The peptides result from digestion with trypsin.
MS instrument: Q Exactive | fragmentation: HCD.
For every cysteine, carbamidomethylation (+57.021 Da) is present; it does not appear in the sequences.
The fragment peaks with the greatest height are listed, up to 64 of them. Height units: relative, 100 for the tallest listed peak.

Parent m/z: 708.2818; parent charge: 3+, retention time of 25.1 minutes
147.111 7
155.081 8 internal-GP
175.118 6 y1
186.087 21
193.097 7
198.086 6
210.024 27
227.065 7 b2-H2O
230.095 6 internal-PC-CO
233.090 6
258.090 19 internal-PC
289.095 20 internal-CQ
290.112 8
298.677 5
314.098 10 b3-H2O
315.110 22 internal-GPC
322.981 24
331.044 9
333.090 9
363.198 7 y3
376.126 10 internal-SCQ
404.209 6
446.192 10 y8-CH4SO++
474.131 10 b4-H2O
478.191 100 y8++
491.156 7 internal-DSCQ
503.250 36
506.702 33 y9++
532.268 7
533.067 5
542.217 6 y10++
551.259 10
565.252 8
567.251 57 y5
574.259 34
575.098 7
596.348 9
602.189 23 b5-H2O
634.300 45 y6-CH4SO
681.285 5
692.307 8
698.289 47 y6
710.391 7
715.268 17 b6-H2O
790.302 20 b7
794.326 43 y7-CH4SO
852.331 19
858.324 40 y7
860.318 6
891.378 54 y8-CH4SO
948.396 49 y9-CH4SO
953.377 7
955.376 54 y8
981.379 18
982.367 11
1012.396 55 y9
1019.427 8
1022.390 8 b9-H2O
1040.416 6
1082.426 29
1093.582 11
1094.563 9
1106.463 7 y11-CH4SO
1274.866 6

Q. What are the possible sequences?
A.
1. EDSCQLGYSAGPCMGM(ox)TSR: 0.95

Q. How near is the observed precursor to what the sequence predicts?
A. The calculated m/z equals 708.2814; accordingly, the error equals +0.6 ppm.